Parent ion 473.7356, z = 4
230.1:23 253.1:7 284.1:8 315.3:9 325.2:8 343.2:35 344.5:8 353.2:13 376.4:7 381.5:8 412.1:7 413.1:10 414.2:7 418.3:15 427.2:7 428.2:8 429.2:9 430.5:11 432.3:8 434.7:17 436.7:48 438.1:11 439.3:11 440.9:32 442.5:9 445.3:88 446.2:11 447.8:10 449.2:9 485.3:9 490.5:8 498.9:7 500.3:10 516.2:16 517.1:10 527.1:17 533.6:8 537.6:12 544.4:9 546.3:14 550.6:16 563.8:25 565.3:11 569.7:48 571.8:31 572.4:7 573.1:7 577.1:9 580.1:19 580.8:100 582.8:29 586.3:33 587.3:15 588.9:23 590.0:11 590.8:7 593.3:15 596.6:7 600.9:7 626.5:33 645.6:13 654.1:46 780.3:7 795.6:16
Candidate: DARNEFYRFFNERK 99%
Calculated mass: 1890.9125 Da
Precursor error: +0.4 ppm
Explained intensity: 37%
Backbone bonds with an ion: 9 of 13
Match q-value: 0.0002
Order taken from the database: D1-A2, N4-E5, R13-K14
Fragment ions: y8++ (580.8), y12+++ (569.7), y9+++ (436.7), y9++ (654.1), b3+ (343.2), b5+ (586.3), b8++ (527.1), b12++ (795.6), b5+ iso1 (587.3), y4+ (546.3), b4-H2O+ (439.3), a3+ (315.3), y3+ (432.3), b3-H2O+ (325.2), y7++ (498.9)

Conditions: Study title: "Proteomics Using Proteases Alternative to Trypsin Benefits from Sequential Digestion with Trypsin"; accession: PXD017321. In terms of species, the sample is from Schizosaccharomyces pombe OY26. Experimental condition: strain: oy26; material: whole cell lysate; extract: in-gel digest with AspN. Peptides were produced with Asp-N as the protease. Spectra from LTQ Orbitrap Elite, fragmentation method CID. Low-resolution MS/MS; allow 0.5 m/z on fragment masses.